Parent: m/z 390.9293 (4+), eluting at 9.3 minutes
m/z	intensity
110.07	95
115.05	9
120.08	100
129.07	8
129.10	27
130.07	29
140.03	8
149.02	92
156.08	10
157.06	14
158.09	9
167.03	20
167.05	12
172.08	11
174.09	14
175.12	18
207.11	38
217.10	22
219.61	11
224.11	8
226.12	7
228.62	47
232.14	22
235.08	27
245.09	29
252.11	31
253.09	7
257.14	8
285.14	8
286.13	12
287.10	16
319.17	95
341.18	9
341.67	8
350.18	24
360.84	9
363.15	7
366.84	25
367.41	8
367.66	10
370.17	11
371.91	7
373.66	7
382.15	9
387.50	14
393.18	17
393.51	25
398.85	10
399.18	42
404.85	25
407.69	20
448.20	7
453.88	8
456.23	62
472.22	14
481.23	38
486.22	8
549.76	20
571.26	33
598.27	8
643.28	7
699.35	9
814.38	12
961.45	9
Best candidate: NSFNHFDKDHSGR (0.99)
Modifications: none; Calculated mass: 1559.6866 Da; Backbone bonds with an ion: 11 of 12; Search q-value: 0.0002; Measured neutral mass: 1559.688 Da; Order not shown by the fragments: N1-S2
Fragment annotation: immonium F 120.08 | immonium H 110.07 | y3 319.17 | y4 456.23 | y4++ 228.62 | y7-NH3++ 399.18 | y8++ 481.23 | y5 571.26 | int NH 252.11 | y10+++ 404.85 | y9+++ 366.84 | y6++ 350.18 | y2 232.14 | y7++ 407.69 | y9++ 549.76 | y1 175.12 | y8-H2O++ 472.22 | a2 174.09 | y5++ 286.13 | y7 814.38 | y4-H2O++ 219.61 | y6-H2O++ 341.18 | y8 961.45 | y1-NH3 158.09 | y6 699.35 | y11+++ 453.88 | int HF 285.14 | int NH-CO 224.11 | y6-NH3++ 341.67 | int HF-CO 257.14 | y10-NH3++ 598.27 | int DH 253.09

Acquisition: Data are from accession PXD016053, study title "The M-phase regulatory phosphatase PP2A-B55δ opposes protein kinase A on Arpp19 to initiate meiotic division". Species of origin: Xenopus laevis. The study asks which phosphatase dephosphorylates Arpp19 at serine 109 to release Xenopus oocytes from prophase arrest in response to progesterone, and identifies PP2A-B55δ. Proteomic analysis by LC-MS/MS was used in support of this work. Digestion enzyme: trypsin. Run on Q Exactive Plus.